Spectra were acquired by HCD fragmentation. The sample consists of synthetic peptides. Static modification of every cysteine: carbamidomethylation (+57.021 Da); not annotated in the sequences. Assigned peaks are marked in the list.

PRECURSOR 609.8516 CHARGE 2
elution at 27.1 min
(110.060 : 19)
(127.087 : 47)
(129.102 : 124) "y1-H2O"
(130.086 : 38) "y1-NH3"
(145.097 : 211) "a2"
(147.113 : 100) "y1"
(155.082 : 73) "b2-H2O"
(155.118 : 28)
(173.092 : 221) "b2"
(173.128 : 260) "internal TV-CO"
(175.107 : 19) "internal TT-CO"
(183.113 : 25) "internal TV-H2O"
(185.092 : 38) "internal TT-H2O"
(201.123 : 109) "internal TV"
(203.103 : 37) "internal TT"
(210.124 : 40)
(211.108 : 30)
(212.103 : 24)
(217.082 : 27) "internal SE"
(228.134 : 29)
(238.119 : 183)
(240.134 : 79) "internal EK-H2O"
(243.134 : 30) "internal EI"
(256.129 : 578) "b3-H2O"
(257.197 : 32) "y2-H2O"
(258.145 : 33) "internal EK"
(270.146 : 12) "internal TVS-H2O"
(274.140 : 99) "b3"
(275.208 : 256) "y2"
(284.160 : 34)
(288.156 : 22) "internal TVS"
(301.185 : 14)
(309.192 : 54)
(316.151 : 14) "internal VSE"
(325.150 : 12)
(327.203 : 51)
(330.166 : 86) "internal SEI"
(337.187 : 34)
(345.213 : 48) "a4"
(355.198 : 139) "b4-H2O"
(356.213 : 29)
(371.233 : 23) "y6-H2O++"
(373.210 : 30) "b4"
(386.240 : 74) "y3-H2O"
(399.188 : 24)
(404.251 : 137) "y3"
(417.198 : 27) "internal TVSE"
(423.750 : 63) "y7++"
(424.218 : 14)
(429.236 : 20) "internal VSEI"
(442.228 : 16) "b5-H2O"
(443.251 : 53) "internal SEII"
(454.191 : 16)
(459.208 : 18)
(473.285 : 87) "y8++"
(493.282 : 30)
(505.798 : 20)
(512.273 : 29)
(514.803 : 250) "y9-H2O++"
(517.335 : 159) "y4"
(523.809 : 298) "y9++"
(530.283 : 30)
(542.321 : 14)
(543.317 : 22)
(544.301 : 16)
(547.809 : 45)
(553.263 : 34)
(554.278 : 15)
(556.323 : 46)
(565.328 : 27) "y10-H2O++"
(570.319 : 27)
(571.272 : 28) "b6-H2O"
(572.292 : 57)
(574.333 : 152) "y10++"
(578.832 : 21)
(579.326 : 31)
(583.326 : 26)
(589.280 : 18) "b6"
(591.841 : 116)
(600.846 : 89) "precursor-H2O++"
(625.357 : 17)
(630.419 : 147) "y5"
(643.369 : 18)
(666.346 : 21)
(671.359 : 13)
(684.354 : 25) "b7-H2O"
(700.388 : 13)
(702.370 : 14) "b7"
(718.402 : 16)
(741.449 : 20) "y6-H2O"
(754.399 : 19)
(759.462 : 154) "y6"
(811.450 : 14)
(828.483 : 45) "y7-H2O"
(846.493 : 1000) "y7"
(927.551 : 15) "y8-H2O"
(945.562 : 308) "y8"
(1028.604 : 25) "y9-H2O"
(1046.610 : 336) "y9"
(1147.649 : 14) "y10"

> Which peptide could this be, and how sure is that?
1. ATTVSEIIEKK | 0.99

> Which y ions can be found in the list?
y1, y2, y3, y4, y5, y6, y7, y8, y9 and y10.

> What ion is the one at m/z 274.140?
At m/z 274.140: b3, corresponding to the first 3 residues (ATT), charge 1+.